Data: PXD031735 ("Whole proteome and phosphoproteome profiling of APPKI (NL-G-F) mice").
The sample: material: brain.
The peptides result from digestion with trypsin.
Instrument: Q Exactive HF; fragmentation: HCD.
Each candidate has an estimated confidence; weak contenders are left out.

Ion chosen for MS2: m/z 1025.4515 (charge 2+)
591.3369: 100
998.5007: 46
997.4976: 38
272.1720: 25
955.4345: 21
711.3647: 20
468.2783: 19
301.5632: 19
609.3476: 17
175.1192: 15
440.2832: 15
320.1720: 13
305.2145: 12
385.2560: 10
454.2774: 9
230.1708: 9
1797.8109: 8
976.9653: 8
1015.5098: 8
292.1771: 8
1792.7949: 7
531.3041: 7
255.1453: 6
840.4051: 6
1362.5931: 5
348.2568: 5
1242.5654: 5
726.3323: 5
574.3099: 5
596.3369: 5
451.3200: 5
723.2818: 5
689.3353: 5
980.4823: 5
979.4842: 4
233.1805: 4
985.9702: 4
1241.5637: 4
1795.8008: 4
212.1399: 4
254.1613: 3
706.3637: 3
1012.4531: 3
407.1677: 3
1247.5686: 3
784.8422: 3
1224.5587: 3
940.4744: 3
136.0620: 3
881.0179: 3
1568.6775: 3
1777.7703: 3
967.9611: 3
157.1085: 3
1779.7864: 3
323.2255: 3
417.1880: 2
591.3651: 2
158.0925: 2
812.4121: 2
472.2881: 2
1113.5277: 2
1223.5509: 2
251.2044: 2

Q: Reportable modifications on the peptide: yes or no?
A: Modified: yes (a TMTpro tag on the N-terminus and phosphorylation on S11).

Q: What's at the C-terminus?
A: It is arginine (R).

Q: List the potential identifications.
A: [+304.2071]-YQDEDGPHDHS[+79.9663]LPR
Probability correct: 99%

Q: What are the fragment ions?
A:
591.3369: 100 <y5-H3PO4>
998.5007: 46 <y9-H3PO4 iso1>
997.4976: 38 <y9-H3PO4>
272.1720: 25 <y2>
955.4345: 21 <b5>
711.3647: 20 <b3>
468.2783: 19 <b1>
301.5632: 19 <unknown>
609.3476: 17 <unknown>
175.1192: 15 <y1>
440.2832: 15 <a1>
320.1720: 13 <unknown>
305.2145: 12 <tag ion>
385.2560: 10 <y3>
454.2774: 9 <y4-H3PO4>
230.1708: 9 <unknown>
1797.8109: 8 <unknown>
976.9653: 8 <unknown>
1015.5098: 8 <unknown>
292.1771: 8 <unknown>
1792.7949: 7 <unknown>
531.3041: 7 <unknown>
255.1453: 6 <y2-NH3>
840.4051: 6 <b4>
1362.5931: 5 <unknown>
348.2568: 5 <unknown>
1242.5654: 5 <y11-H3PO4 iso1>
726.3323: 5 <unknown>
574.3099: 5 <unknown>
596.3369: 5 <b2>
451.3200: 5 <unknown>
723.2818: 5 <unknown>
689.3353: 5 <unknown>
980.4823: 5 <unknown>
979.4842: 4 <unknown>
233.1805: 4 <unknown>
985.9702: 4 <unknown>
1241.5637: 4 <y11-H3PO4>
1795.8008: 4 <unknown>
212.1399: 4 <unknown>
254.1613: 3 <y2-H2O>
706.3637: 3 <y6-H3PO4>
1012.4531: 3 <b6>
407.1677: 3 <DGPH internal>
1247.5686: 3 <unknown>
784.8422: 3 <unknown>
1224.5587: 3 <unknown>
940.4744: 3 <y8-H3PO4>
136.0620: 3 <unknown>
881.0179: 3 <unknown>
1568.6775: 3 <unknown>
1777.7703: 3 <unknown>
967.9611: 3 <unknown>
157.1085: 3 <y1-H2O>
1779.7864: 3 <unknown>
323.2255: 3 <unknown>
417.1880: 2 <unknown>
591.3651: 2 <unknown>
158.0925: 2 <y1-NH3>
812.4121: 2 <a4>
472.2881: 2 <unknown>
1113.5277: 2 <unknown>
1223.5509: 2 <unknown>
251.2044: 2 <unknown>

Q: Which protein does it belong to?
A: Disks large homolog 2 (Dlg2, Q91XM9), residues 18 to 31.

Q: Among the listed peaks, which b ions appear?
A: b1, b2, b3, b4, b5 and b6.

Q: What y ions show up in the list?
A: y1, y2 and y3.